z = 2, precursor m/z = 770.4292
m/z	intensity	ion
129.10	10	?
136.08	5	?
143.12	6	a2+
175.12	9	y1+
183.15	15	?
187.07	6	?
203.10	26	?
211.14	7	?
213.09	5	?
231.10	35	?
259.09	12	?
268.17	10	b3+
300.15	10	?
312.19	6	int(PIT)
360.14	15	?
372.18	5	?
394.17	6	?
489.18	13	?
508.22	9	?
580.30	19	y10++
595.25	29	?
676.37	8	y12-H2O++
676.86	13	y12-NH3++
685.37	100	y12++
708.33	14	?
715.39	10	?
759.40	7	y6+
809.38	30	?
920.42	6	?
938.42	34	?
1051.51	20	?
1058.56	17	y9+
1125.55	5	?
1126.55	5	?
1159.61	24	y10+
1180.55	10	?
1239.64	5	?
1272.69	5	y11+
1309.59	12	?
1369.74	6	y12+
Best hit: GLPITGNKNELVER 90%
Modified residues: none
Chemical formula: C66H114N20O22
Calculated mass: 1538.8417 Da
Precursor mass error: +1.4 ppm
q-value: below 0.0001
Taxon: Nasonia vitripennis
Another precursor seems to contribute: TEEELETLSNC(cam)SK (2+), giving b2+ 231.10, b3+ 360.14, y3+ 394.17, b4+ 489.18, y4+ 508.22, y5+ 595.25, y6+ 708.33, y7+ 809.38, y8+ 938.42, y9+ 1051.51, y10+ 1180.55, y11+ 1309.59

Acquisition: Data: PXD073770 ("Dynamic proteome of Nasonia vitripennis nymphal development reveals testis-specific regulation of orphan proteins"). Sample source (organism): Nasonia vitripennis. The proteins were cleaved with trypsin. The measurements were made on Q Exactive HF.